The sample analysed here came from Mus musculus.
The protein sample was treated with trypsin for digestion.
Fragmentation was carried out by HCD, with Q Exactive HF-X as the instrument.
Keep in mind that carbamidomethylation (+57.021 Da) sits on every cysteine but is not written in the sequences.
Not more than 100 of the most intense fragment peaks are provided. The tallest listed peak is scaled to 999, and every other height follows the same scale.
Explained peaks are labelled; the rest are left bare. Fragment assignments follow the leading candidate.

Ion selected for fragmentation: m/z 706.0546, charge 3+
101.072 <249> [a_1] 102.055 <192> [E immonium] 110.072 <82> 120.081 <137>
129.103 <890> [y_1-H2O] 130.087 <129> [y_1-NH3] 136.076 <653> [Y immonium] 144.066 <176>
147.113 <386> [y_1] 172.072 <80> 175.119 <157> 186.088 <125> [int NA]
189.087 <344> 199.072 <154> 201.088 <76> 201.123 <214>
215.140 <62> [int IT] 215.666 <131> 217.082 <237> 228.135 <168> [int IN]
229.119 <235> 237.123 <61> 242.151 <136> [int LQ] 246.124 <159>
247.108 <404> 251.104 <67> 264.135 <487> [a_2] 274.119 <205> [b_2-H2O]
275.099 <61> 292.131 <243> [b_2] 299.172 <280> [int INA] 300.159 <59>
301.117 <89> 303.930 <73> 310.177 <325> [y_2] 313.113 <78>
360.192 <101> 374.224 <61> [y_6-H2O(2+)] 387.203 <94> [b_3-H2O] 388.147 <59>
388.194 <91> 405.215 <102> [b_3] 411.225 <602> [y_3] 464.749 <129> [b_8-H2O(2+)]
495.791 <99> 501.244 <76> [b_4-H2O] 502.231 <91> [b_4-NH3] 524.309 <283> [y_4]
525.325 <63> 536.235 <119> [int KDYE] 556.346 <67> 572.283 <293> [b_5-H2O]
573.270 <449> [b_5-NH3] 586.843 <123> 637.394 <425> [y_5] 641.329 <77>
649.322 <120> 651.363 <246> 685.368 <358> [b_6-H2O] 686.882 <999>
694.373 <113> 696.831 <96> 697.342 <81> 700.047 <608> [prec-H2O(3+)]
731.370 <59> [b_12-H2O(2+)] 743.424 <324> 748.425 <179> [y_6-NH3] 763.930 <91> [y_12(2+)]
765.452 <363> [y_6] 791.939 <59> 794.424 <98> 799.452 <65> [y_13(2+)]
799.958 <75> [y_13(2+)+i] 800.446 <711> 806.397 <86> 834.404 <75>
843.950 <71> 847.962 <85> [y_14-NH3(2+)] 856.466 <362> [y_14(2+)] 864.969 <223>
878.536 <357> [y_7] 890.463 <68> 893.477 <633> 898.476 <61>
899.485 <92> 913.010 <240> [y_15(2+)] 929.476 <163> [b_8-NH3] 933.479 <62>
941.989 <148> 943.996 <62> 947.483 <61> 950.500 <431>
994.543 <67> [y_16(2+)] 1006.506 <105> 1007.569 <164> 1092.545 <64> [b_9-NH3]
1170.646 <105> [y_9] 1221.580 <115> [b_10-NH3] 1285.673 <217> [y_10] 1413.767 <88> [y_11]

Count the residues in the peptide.
17 amino acid residues.

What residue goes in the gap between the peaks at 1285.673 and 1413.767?
The spacing comes out at 128.094. That corresponds to lysine (K), residue mass 128.095.

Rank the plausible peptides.
1) QYINAIKDYELQLITYK - very likely

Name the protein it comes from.
Plectin (Plec, Q9QXS1), residues 1419 to 1435.

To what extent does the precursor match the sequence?
theoretical_mz=706.0490; error=+7.9 ppm.

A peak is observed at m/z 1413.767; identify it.
The m/z 1413.767 peak is y_11, meaning the last 11 residues (KDYELQLITYK), charge 1+.